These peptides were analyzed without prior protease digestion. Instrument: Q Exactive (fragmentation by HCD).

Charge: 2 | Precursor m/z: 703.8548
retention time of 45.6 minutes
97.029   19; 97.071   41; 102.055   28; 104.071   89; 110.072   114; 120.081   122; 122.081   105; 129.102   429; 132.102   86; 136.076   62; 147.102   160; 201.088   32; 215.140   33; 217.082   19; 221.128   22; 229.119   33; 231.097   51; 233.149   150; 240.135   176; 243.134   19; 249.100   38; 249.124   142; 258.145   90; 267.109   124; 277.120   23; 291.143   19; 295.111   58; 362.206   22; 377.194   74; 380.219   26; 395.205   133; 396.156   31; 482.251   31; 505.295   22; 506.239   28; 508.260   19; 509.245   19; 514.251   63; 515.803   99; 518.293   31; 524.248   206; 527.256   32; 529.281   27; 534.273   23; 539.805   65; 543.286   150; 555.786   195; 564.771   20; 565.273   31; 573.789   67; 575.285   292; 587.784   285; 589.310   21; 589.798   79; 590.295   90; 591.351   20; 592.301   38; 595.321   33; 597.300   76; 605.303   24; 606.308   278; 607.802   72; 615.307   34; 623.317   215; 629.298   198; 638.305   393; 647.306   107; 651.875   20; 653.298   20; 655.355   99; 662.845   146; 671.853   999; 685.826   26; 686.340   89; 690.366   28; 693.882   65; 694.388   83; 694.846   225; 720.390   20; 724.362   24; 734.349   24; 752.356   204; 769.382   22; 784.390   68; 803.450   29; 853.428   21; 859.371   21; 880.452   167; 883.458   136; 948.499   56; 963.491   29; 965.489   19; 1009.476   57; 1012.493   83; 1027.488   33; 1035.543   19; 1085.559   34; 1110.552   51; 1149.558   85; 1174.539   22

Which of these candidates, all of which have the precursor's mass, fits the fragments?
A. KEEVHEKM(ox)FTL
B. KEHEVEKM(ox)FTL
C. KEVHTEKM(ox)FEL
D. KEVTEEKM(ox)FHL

B - KEHEVEKM(ox)FTL. b and y ion matches: 17 for A, 21 for B, 8 for C and 5 for D.

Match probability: 0.99
Peak identities: {"imm(E)": 102.055, "imm(H)": 110.072, "imm(F)": 120.081, "y1": 132.102, "y2-H2O": 215.140, "int(FT-CO)": 221.128, "int(EV)": 229.119, "y2": 233.149, "b2-H2O": 240.135, "int(EH-H2O)": 249.100, "int(FT)": 249.124, "b2": 258.145, "int(EH)": 267.109, "int(M(ox)F)": 295.111, "y3-H2O": 362.206, "b3-H2O": 377.194, "y3": 380.219, "b3": 395.205, "int(M(ox)FT)": 396.156, "b4-H2O": 506.239, "y4-H2O": 509.245, "b8²⁺": 514.251, "b4": 524.248, "y4": 527.256, "y9-CH4SO²⁺": 543.286, "y9²⁺": 575.285, "b9²⁺": 587.784, "y5-CH4SO": 591.351, "a5": 595.321, "b5-H2O": 605.303, "b5": 623.317, "b10-H2O²⁺": 629.298, "b10²⁺": 638.305, "y5": 655.355, "p-CH4SO²⁺": 671.853, "p-H2O²⁺": 694.846, "y6-CH4SO": 720.390, "a6": 724.362, "b6-H2O": 734.349, "b6": 752.356, "y6": 784.390, "b7": 880.452, "y7": 883.458, "y8-CH4SO": 948.499, "b8-CH4SO": 963.491, "b8-H2O": 1009.476, "y8": 1012.493, "b8": 1027.488, "y9-CH4SO": 1085.559, "b9-CH4SO": 1110.552, "y9": 1149.558, "b9": 1174.539}